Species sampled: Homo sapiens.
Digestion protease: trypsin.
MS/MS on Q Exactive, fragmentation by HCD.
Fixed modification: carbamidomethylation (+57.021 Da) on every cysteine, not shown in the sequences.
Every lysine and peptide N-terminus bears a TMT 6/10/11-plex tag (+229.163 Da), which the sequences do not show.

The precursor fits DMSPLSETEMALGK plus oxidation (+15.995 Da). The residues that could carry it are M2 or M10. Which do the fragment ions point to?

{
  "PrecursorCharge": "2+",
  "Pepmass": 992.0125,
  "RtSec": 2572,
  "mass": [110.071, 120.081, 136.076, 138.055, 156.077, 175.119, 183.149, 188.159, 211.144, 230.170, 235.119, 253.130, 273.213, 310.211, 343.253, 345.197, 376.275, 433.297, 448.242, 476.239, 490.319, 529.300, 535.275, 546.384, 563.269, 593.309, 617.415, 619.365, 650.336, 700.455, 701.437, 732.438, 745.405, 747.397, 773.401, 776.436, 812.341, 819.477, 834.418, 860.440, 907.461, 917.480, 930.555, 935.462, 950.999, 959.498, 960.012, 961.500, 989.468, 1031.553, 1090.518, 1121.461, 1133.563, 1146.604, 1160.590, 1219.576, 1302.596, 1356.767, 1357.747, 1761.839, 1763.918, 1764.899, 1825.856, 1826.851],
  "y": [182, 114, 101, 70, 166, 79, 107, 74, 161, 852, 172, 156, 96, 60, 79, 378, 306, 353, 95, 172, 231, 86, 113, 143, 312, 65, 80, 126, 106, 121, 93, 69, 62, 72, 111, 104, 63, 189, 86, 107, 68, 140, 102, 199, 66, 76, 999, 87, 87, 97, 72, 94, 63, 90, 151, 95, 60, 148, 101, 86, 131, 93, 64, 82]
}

Site = M10; peptide = DMSPLSETEM[Oxidation]ALGK. b2 at 476.239, b3 at 563.269 and b5 at 773.401 can be matched with the modification on M10, but not with it on M2.

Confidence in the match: near certain, 99%
Interpreted peaks:
230.170 → whole tag
345.197 → b1
376.275 → y1
433.297 → y2
448.242 → a2
476.239 → b2
535.275 → a3
546.384 → y3
563.269 → b3
617.415 → y4
700.455 → y5-CH4SO
745.405 → y12-H2O^2+
773.401 → b5
860.440 → b6
960.012 → precursor-CH4SO^2+
989.468 → b7
1090.518 → b8
1219.576 → b9